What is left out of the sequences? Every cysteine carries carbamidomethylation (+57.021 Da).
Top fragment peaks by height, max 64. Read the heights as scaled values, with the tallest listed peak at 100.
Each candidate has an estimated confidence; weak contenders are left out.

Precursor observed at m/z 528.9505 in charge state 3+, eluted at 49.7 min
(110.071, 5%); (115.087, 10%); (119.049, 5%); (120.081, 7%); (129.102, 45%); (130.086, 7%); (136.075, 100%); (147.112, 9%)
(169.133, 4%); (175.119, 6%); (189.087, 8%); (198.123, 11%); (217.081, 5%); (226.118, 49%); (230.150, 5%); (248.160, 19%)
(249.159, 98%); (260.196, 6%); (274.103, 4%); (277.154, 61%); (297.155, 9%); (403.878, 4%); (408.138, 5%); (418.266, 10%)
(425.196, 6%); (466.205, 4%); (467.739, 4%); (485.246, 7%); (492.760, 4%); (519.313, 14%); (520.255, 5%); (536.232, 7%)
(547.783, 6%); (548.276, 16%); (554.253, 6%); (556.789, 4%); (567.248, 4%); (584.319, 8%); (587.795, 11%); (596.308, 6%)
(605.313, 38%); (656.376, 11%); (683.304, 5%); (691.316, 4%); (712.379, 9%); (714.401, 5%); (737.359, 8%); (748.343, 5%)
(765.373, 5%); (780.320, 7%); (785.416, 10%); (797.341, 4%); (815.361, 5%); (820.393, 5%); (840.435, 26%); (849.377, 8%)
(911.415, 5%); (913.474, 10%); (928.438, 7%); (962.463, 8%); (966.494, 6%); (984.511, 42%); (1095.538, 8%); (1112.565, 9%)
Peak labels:
ion	m/z
y1 +K	147.11
y2 +T	248.16
y4 +GI	418.27
y5 +T	519.31
y6 +H	656.38
y7 +E	785.42
y8 +Q	913.47
y9 +A	984.51
y9++	492.76
y10 +Q	1112.57
y10++	556.79
y11++ +P	605.31
y11+++	403.88
b2 +YL	277.15
y1-H2O	129.10
y1-NH3	130.09
y2-H2O	230.15
y9-H2O	966.49
y10-NH3	1095.54
y10-H2O++	547.78
y10-NH3++	548.28
y11-H2O++	596.31
a2	249.16
int PQ-CO	198.12
int PQ	226.12
int PQA	297.16
int AQEH	466.21
int PQAQE	554.25
int PQAQEH	691.32
immonium H	110.07
immonium Y	136.08
ID: YLVPQAQEHTGITK [0.99]
PTMs: none | Chemical formula: C71H113N19O22 | Theoretical neutral mass: 1583.8308 Da | Intensity explained: 74% | Bond coverage: 11 of 13 | Observed mass: 1583.830 Da
Probable second peptide in the scan: SEGAQVFYR, 2+, precursor 528.76. Ions: y1 175.12, b2 217.08, b3 274.10, y4 584.32, y5 712.38, y7 840.44

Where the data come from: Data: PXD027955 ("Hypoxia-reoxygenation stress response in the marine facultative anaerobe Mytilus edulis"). Sample source (organism): Mytilus edulis. Protein cleavage by trypsin. The instrument in this experiment was Q Exactive.